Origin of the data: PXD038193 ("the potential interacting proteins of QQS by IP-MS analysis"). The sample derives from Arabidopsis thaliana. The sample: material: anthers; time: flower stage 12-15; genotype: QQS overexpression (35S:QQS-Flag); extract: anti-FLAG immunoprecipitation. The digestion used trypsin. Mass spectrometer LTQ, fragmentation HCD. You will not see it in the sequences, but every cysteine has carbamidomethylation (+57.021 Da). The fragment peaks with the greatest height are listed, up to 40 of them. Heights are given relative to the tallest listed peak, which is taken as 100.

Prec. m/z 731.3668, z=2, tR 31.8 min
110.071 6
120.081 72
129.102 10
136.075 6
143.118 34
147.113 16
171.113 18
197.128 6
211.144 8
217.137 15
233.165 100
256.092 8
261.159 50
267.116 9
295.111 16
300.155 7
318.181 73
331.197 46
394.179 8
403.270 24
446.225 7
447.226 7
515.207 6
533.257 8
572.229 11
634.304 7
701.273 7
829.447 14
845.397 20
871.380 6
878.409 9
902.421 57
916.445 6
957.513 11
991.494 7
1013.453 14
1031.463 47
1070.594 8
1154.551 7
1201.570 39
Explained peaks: 147.113 is y1; 331.197 is y3; 446.225 is y4; 533.257 is y5; 634.304 is y6; 845.397 is y8; 902.421 is y9; 1031.463 is y10; 1201.570 is y12; 261.159 is b2; 318.181 is b3; 129.102 is y1-18; 1013.453 is y10-18; 233.165 is a2; 143.118 is internal-LG-28; 171.113 is internal-LG; 300.155 is internal-GIE; 515.207 is internal-PNTSD; 120.081 is immonium F
Putative IDs:
1. FLGIEGPNTSDPSK - confident
Modifications: none | Error: +3.0 ppm | Matched intensity: 76% | Cleavages seen: 10 of 13 | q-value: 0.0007 | Source protein: Coatomer subunit gamma (At4g34450, Q0WW26) | Order taken from the database: F1-L2, P7-N8, P12-S13